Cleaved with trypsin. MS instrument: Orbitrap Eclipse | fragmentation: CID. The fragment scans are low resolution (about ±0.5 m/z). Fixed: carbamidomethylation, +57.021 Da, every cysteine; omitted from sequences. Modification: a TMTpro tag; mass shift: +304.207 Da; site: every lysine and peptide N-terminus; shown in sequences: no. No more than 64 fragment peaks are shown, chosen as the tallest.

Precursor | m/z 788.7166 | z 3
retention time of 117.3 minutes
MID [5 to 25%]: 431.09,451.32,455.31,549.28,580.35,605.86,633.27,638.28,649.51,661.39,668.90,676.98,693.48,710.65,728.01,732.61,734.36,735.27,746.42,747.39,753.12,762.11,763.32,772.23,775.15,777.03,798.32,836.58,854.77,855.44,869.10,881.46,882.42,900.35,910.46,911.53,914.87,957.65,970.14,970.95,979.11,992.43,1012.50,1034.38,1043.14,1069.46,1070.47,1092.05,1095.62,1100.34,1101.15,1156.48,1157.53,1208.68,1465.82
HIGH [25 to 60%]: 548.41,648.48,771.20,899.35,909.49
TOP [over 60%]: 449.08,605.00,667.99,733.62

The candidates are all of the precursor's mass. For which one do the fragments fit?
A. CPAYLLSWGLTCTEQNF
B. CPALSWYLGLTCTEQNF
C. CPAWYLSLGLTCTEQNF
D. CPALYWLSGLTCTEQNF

D, namely CPALYWLSGLTCTEQNF.

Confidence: 99%
Peak annotations: 638.28 is y_5+, 798.32 is y_6+, 899.35 is y_7+, 1012.50 is y_8+, 1069.46 is y_9+, 1156.48 is y_10+, 633.27 is b_3+, 746.42 is b_4+, 909.49 is b_5+, 455.31 is b_5++, 1095.62 is b_6+, 548.41 is b_6++, 1208.68 is b_7+, 605.00 is b_7++, 648.48 is b_8++, 676.98 is b_9++, 1465.82 is b_10+, 733.62 is b_10++, 914.87 is b_13++, 979.11 is b_14++, 1043.14 is b_15++, 1100.34 is b_16++, 882.42 is y_7-NH3+, 667.99 is b_9-H2O++, 775.15 is b_11-H2O++, 970.14 is b_14-H2O++, 747.39 is b_4+ isotope, 900.35 is y_7+ isotope, 910.46 is b_5+ isotope, 1070.47 is y_9+ isotope, 1157.53 is y_10+ isotope